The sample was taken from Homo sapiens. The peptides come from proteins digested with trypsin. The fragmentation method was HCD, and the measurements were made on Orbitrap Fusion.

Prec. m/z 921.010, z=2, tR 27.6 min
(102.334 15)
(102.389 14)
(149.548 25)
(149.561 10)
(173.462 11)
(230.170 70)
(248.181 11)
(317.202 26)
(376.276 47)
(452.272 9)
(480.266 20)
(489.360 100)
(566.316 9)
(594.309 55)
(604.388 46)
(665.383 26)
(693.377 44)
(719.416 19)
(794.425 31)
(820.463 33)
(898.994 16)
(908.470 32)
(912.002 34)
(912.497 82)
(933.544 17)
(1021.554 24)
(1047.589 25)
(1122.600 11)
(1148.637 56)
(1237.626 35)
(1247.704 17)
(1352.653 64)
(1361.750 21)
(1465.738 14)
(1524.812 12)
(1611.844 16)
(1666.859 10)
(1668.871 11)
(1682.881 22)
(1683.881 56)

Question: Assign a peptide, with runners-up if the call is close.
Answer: (+229.16)-SYNVTNLTDDLK(+229.16)
Posterior probability: 0.99

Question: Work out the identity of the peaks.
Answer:
230.170 → whole tag
317.202 → b1
376.276 → y1
452.272 → a2
480.266 → b2
489.360 → y2
566.316 → a3
594.309 → b3
604.388 → y3
665.383 → a4
693.377 → b4
719.416 → y4
794.425 → b5
820.463 → y5
908.470 → b6
912.002 → precursor-H2O++
912.497 → precursor-NH3++
933.544 → y6
1021.554 → b7
1047.589 → y7
1122.600 → b8
1148.637 → y8
1237.626 → b9
1247.704 → y9
1352.653 → b10
1361.750 → y10
1465.738 → b11
1524.812 → y11